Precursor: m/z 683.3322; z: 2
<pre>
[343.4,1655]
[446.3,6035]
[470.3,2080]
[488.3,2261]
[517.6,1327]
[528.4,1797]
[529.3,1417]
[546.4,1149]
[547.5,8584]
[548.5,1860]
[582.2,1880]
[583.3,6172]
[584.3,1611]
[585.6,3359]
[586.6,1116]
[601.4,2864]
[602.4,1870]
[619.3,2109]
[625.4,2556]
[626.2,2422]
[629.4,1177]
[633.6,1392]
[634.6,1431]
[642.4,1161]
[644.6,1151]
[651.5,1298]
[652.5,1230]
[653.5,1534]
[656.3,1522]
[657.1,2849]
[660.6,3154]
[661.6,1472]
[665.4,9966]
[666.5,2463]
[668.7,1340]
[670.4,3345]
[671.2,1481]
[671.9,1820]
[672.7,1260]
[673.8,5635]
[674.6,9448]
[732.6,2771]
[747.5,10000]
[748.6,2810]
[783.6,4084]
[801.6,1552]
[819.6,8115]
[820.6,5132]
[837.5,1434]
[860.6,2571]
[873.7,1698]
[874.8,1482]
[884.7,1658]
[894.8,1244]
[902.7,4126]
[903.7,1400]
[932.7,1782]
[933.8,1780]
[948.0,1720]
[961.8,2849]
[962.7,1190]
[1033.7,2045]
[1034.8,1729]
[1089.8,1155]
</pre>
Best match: EM[Oxidation]QTLSITPDSK [0.99]
Molecular formula: C56H96N14O23S | Calculated mass: 1364.6493 Da | Error: +0.4 ppm | Intensity explained: 42% | Bonds covered: 7 of 11 | Measured neutral mass: 1364.650 Da
Assignments: 446.3 is y4; 547.5 is y5; 660.6 is y6; 747.5 is y7; 860.6 is y8; 961.8 is y9; 1089.8 is y10; 819.6 is b7; 488.3 is b4-H2O; 601.4 is b5-H2O; 801.6 is b7-H2O; 619.3 is b5 or y11++; 674.6 is precursor-H2O++; 548.5 is y5 isotope; 661.6 is y6 isotope; 748.6 is y7 isotope; 820.6 is b7 isotope; 962.7 is y9 isotope

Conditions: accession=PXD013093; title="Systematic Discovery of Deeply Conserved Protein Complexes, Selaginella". Organism(s): Selaginella moellendorffii. Sample conditions: run type: fraction series; material: green tissue; extract: native protein extract, size exclusion chromatography; fraction: SEC fraction 12. The protein sample was treated with trypsin for digestion. The measurements were made on Orbitrap Fusion Lumos. Fragments were measured at unit resolution, so match them within 0.5 m/z.